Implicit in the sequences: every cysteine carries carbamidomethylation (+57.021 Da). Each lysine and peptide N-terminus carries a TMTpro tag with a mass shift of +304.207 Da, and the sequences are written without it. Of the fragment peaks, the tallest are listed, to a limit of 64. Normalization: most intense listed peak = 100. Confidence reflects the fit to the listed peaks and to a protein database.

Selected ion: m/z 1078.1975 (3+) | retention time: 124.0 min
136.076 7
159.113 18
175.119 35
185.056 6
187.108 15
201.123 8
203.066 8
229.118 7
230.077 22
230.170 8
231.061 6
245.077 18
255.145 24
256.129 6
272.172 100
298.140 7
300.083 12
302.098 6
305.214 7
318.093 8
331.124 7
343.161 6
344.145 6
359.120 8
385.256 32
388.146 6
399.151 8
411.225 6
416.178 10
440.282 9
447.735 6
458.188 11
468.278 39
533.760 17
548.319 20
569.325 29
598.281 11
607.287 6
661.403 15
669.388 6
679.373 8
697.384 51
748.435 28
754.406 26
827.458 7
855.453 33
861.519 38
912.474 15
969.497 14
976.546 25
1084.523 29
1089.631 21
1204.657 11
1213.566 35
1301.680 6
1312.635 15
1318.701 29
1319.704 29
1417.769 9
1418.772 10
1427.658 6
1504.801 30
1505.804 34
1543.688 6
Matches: {"YTQGTGGDEVDDSVSVNDIDLSLYIPR": 0.99}
Elemental formula: C133[13C]7H219N33[15N]2O52
Theoretical neutral mass: 3231.5744 Da
Precursor error: -1.1 ppm
Explained intensity: 92%
Backbone bonds with an ion: 24 of 26
Taxon: Homo sapiens
Observed mass: 3231.571 Da
Order not fixed by the main ion series: D12-V14
Peak annotations:
136.08: Y immonium
159.11: int SV-CO
175.12: y1+
185.06: int DS-H2O
187.11: int SV
201.12: int LS
203.07: int DS
229.12: int EV
230.08: int ND
231.06: int DD
245.08: int DE
255.15: y2-NH3+
272.17: y2+
300.08: int DDS-H2O
302.10: int GDE
305.21: tag ion
318.09: int DDS
331.12: int TGGD
343.16: int NDI
344.15: int DEV
359.12: int GGDE
385.26: y3+
416.18: int SVND
440.28: a1+
458.19: int NDID
468.28: b1+
548.32: y4+
569.33: b2+
661.40: y5+
669.39: a3+
679.37: b3-H2O+
697.38: b3+
748.44: y6+
754.41: b4+
827.46: a5+
855.45: b5+
861.52: y7+
912.47: b6+
969.50: b7+
976.55: y8+
1084.52: b8+
1089.63: y9+
1204.66: y10+
1213.57: b9+
1301.68: y11-NH3+
1312.64: b10+
1318.70: y11+
1319.70: y11+ iso1
1417.77: y12+
1418.77: y12+ iso1
1427.66: b11+
1504.80: y13+
1505.80: y13+ iso1

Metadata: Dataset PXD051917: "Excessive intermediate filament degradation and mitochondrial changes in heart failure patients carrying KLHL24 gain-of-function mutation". The sample material stems from Homo sapiens. Protease used: trypsin. Peptides were fragmented with HCD and the spectra were recorded on Orbitrap Exploris 480.